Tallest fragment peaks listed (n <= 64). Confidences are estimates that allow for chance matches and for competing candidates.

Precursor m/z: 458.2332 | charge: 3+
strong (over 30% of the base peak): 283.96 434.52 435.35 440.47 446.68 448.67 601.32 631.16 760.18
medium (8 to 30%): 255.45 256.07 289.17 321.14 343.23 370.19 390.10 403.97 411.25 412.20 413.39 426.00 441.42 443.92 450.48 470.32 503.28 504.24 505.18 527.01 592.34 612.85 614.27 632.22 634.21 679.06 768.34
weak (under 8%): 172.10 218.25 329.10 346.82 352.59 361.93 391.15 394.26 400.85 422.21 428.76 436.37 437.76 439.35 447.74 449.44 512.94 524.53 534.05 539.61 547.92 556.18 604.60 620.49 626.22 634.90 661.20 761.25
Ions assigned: 172.10 = b2; 321.14 = y3; 370.19 = b7++; 434.52 = b8++ or y4; 470.32 = b9++; 527.01 = b10++; 592.34 = y11-H2O++ or b6-H2O; 601.32 = y11++; 614.27 = b12++; 634.21 = y6
ID: GNNRPAEEAISSK
Match confidence: 99%
Mass error: +2.6 ppm
Organism: Trichococcus patagoniensis
Neutral mass: 1371.678 Da
Stretches of unproven order: G1-N2, N3-E7, E8-A9

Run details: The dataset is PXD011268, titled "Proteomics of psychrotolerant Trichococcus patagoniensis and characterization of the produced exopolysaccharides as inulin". Sampled organism(s): Trichococcus patagoniensis. The sample: strain: DSM 18806T; material: cells; treatment: growth at 0 °C; extract: French press lysate, in-gel tryptic digest; fraction: gel slice d. Protein cleavage by trypsin. How were the spectra acquired? On LTQ Orbitrap, using CID. Fragment tolerance: 0.5 m/z.